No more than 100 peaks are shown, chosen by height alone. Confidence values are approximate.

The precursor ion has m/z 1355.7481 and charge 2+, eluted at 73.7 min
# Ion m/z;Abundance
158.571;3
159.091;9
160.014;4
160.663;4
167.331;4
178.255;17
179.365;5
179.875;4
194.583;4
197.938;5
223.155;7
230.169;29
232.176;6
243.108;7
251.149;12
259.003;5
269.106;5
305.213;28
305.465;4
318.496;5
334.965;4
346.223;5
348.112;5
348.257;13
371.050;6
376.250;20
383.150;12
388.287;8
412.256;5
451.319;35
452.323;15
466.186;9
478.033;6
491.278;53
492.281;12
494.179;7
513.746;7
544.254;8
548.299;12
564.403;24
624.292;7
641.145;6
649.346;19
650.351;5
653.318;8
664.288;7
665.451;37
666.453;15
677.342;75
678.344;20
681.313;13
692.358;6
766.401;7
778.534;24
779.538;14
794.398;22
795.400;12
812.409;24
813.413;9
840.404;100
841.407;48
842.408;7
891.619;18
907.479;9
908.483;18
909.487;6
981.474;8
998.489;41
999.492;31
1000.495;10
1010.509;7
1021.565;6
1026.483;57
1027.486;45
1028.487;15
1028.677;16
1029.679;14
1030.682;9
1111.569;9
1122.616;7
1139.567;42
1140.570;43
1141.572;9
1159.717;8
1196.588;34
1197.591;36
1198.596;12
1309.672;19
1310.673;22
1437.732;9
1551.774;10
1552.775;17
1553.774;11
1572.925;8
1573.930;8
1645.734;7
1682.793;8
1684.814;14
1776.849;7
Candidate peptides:
1. (+304.21)-ADGEYWLGLQNMHLLTLK(+304.21) [very strong, 99%]
Modifications: a TMTpro tag on the N-terminus and a TMTpro tag on K18; Elemental formula: C112[13C]14H198N26[15N]4O33S; Precursor error: +0.3 ppm; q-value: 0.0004; Source protein: Microfibril-associated glycoprotein 4 (MFAP4, P55083); Location: 106-123; Residues the ladder does not order: none
Fragment assignments: b5 (840.404), b4 (677.342), b6 (1026.483), b2 (491.278), b5 isotope (841.407), b6 isotope (1027.486), b7 isotope (1140.570), b7 (1139.567), a6 (998.489), y3 (665.451), b8 isotope (1197.591), y1 (451.319), b8 (1196.588), a6 isotope (999.492), cleaved tag (305.213), y4 (778.534), a5 (812.409), y2 (564.403), b9 isotope (1310.673), b4 isotope (678.344), b1 (376.250), a4 (649.346), b9 (1309.672), y5 (891.619), b11 isotope (1552.775), y6 (1028.677), y3 isotope (666.453), y1 isotope (452.323), b6 2nd isotope (1028.487), y6 isotope (1029.679), y4 isotope (779.538), a1 (348.257), b2 isotope (492.281), int. HL (251.149), b3 (548.299), b8 2nd isotope (1198.596), int. NMH (383.150), b11 2nd isotope (1553.774), b11 (1551.774), a6 2nd isotope (1000.495), b10 (1437.732), immonium W (159.091), b7 2nd isotope (1141.572), y6 2nd isotope (1030.682), a5 isotope (813.413), a7 (1111.569), y7 (1159.717), int. QN (243.108), int. HL-CO (223.155), b5 2nd isotope (842.408), a4 isotope (650.351), int. MH (269.106), int. LGLQ (412.256)

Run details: The sample was sourced from Homo sapiens. Conditioned medium (secretome) of IMR-90 fibroblasts; trypsin digestion, TMT labelling, pooling and fractionation; LC-MS/MS on an Orbitrap Fusion Lumos. Digested with trypsin.